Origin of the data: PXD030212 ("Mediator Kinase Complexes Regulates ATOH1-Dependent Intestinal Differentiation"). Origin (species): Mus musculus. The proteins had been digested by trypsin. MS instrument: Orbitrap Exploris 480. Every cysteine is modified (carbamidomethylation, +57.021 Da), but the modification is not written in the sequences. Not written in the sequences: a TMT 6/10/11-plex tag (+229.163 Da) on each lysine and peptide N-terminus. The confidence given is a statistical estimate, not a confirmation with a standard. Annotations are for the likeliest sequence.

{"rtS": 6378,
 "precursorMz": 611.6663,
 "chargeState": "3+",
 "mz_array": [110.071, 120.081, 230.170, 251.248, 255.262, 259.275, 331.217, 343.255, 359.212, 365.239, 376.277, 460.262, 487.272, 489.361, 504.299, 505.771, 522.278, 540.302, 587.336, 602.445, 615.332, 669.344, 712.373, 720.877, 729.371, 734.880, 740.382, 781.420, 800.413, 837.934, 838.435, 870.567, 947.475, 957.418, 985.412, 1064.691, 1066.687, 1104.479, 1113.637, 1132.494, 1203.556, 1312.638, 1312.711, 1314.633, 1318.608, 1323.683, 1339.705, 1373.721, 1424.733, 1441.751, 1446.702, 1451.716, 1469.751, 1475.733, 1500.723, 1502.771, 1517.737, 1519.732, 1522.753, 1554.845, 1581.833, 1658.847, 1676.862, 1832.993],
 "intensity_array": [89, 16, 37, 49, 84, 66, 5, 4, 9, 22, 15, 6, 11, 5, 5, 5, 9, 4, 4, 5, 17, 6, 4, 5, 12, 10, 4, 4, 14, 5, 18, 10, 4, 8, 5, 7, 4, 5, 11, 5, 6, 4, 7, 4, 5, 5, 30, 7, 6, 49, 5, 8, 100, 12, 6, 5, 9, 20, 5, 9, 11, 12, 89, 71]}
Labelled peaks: 120.081 immonium F; 230.170 cleaved tag; 331.217 b1; 376.277 y1; 460.262 b2; 489.361 y2; 602.445 y3; 957.418 a6; 985.412 b6; 1104.479 a7; 1113.637 y7; 1132.494 b7; 1373.721 y9; 1502.771 y10; 1832.993 parent
Call: TEMENEFVLIK + a sodium ion in place of a proton (+21.982 Da) (site open), low, 40%
Precursor neutral mass: 1831.977 Da